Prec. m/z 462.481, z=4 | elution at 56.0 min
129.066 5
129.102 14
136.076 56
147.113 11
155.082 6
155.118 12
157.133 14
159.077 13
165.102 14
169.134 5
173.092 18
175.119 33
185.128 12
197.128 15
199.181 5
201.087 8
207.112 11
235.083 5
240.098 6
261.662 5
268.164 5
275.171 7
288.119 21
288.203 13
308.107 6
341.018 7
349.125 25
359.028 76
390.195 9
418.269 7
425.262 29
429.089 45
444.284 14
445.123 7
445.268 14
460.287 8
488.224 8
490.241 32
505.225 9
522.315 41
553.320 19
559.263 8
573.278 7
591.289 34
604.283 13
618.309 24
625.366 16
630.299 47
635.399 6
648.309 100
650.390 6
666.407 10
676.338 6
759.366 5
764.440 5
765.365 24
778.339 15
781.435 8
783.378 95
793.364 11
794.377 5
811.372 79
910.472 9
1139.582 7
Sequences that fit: {"IAEQEHTQEDLQHLR": "99%"}
Modified residues: none
Calculated mass: 1845.8969 Da
Matched intensity: 13%
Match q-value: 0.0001
Protein's organism: Mus musculus
Residues the ladder does not order: I1-A2, E3-H6, T7-Q8
Interpreted peaks:
a(2)+	157.133
y(1)+	175.119
b(2)+	185.128
y(2)+	288.203
y(3)+	425.262
y(4)+	553.320
y(5)+	666.407
y(6)+	781.435
y(7)+	910.472
y(9)+	1139.582
Apparently also in the isolation window: TGELPHLR, 2+, precursor 461.76. Ions: b(2)+ 159.077, b(3)+ 288.119, y(4)+ 522.315, y(5)+ 635.399, y(6)+ 764.440

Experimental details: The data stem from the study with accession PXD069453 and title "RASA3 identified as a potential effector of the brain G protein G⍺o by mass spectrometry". The sample was sourced from Mus musculus. Sample conditions: material: whole brain lysate immunoprecipitate; treatment: anti-Gαo IP, GTPγS; dose: 100 µM nucleotide; extract: gel plug in-gel tryptic digest. Enzyme: trypsin. Spectra were recorded on Q Exactive Plus using HCD fragmentation.